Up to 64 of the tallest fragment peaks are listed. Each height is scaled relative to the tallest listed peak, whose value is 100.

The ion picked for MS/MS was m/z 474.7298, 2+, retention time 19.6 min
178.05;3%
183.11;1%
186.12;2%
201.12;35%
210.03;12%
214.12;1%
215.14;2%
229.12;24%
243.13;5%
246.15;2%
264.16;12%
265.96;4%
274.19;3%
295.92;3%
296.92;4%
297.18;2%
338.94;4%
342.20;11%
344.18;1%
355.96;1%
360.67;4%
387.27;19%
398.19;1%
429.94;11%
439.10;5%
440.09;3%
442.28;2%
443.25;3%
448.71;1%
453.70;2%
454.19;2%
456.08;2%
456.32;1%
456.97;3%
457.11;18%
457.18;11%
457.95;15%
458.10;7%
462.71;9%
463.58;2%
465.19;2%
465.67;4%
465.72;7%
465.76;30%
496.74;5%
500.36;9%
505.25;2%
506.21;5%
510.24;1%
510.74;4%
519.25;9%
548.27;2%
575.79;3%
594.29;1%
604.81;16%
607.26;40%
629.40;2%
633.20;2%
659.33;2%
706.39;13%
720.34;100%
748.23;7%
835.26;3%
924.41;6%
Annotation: y4 (506.21), y5 (607.26), y6 (720.34), y6++ (360.67), b2 (229.12), b3 (342.20), b4 (443.25), a2 (201.12), parent-H2O++ (465.72), int IT (215.14)
Peptide call: DIITDEDK
Match probability: 0.90
Modifications: none
Calculated mass: 947.4448 Da
Share of listed intensity explained: 44%
Bond coverage: 3 of 7
Precursor neutral mass: 947.445 Da
Stretches of unproven order: D1-I2, D5-K8

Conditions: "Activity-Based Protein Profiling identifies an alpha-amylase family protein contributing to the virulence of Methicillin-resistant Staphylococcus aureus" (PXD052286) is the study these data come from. Source species: Staphylococcus aureus. Conditions of this sample: strain: USA300 JE2; material: cells; medium: tryptic soy agar with 100 mM MgCl2; time: 24 h growth; extract: streptavidin enrichment of probe-labelled proteins. Cleavage enzyme: trypsin. Data were collected with CID fragmentation on LTQ Orbitrap.